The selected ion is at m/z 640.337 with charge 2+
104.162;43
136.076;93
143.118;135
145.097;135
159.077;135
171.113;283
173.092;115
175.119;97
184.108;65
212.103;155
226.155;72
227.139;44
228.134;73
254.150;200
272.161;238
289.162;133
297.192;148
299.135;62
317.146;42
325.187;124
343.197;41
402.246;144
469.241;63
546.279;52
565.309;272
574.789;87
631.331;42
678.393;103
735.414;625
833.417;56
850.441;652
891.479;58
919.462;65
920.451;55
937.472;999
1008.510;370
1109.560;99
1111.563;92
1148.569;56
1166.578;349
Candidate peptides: {"IGTASN[+0.9840]GLYINR": "99%"}
Modifications: deamidation on N6
Intensity explained: 89%
Source protein: Uncharacterized protein LOC116306046 (LOC116306046, A0A6P8IXN9)
Location: 116-127
Observed mass: 1278.659 Da
Residues the ladder does not order: none
Peak annotations: 136.076 (imm Y), 143.118 (a2), 145.097 (TA-CO internal), 159.077 (GT internal), 171.113 (b2), 173.092 (TA internal), 175.119 (y1), 228.134 (IN internal), 254.150 (b3-H2O), 272.161 (b3), 289.162 (y2), 317.146 (GTAS internal), 325.187 (b4-H2O), 343.197 (b4), 402.246 (y3), 469.241 (y8^2+), 546.279 (y10-H2O^2+), 565.309 (y4), 574.789 (y11-H2O^2+), 631.331 (precursor-H2O^2+), 678.393 (y5), 735.414 (y6), 833.417 (y7-NH3), 850.441 (y7), 919.462 (y8-H2O), 920.451 (y8-NH3), 937.472 (y8), 1008.510 (y9), 1109.560 (y10), 1148.569 (y11-H2O), 1166.578 (y11)

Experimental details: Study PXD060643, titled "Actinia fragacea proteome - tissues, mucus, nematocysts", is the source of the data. Sample source (organism): Actinia fragacea. The sample: extract: SDT buffer protein extract, trypsin digest. Enzyme used for proteolysis: trypsin. The spectra come from Q Exactive HF, and fragmentation was by HCD.